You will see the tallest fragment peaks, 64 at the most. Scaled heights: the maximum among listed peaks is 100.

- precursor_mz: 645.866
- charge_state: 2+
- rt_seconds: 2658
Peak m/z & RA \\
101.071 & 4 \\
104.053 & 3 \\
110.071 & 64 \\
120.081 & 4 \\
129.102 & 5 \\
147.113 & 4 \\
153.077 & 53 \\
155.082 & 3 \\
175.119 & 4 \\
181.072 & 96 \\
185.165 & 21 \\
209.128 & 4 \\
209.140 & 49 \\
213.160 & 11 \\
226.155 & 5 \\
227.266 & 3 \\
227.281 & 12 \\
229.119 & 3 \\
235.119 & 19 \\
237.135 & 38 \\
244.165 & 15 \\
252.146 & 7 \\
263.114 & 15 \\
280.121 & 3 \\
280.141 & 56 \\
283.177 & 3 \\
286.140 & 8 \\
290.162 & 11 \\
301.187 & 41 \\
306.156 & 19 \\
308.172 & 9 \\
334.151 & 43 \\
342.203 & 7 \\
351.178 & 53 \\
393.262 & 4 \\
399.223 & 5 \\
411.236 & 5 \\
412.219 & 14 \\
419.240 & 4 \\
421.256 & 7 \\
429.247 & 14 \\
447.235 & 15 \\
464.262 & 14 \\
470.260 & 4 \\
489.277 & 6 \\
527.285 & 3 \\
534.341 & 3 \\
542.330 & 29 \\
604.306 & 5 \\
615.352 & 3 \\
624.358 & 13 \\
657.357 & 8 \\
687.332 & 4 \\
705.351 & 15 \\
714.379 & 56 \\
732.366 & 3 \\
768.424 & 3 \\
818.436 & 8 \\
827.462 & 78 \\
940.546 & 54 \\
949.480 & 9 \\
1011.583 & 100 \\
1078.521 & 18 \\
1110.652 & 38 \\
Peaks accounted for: 147.11 -> y1 +K | 244.17 -> y2 +P | 301.19 -> y3 +G | 429.25 -> y4 +Q | 542.33 -> y5 +L | 657.36 -> y6 +D | 714.38 -> y7 +G | 827.46 -> y8 +L | 940.55 -> y9 +I | 1011.58 -> y10 +A | 1110.65 -> y11 +V | 181.07 -> b1 +[Carbamyl]-H | 280.14 -> b2 +V | 351.18 -> b3 +A | 464.26 -> b4 +I | 129.10 -> y1-H2O | 226.16 -> y2-H2O | 283.18 -> y3-H2O | 411.24 -> y4-H2O | 412.22 -> y4-NH3 | 153.08 -> a1 | 252.15 -> a2 | 155.08 -> internal GP | 229.12 -> internal DL | 286.14 -> internal LGD | 399.22 -> internal ILGD | 101.07 -> Q immonium | 110.07 -> H immonium
Rank 1: [Carbamyl]-HVAILGDLQGPK
Confidence in the match: probable, 90%
PTMs: carbamylation on the N-terminus
Chemical formula: C57H95N17O17
Calculated mass: 1289.7092 Da
Cleavages seen: 11 of 11
Order taken from the database: none

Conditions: Protein digestion was performed with trypsin. Fragmentation was carried out by HCD.